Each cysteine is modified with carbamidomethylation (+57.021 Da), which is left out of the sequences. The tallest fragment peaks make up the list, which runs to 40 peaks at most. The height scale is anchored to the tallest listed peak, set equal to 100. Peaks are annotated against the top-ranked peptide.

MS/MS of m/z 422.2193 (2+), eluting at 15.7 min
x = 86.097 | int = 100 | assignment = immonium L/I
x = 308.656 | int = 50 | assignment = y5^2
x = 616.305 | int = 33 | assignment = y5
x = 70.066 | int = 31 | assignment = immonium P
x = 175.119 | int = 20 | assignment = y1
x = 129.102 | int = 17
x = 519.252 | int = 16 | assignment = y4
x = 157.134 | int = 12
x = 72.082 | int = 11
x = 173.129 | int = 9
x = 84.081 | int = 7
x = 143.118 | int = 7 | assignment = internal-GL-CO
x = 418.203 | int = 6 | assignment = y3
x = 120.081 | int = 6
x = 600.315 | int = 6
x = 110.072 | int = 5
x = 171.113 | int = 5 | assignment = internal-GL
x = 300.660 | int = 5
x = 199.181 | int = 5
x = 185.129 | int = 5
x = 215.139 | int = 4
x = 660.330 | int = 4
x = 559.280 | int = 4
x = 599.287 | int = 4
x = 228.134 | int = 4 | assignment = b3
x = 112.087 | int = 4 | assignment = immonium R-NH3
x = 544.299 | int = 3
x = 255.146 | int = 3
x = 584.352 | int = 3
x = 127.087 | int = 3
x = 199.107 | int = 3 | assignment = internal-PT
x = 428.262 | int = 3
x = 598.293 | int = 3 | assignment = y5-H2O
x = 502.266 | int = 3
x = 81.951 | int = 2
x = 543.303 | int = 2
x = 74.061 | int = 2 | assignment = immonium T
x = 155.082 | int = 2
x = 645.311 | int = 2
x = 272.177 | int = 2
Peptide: GGLPTNER
Est. probability: 95%
Molecular formula: C34H58N12O13
Protein match: Ribonuclease 3 (rnc, Q0RDN0)
Species: Frankia alni
Observed mass: 842.424 Da

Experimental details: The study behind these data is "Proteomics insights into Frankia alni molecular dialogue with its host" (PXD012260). Organism of origin: Frankia alni ACN14a. Sample conditions: strain: ACN14a. Enzyme: trypsin. Data acquired on Q Exactive.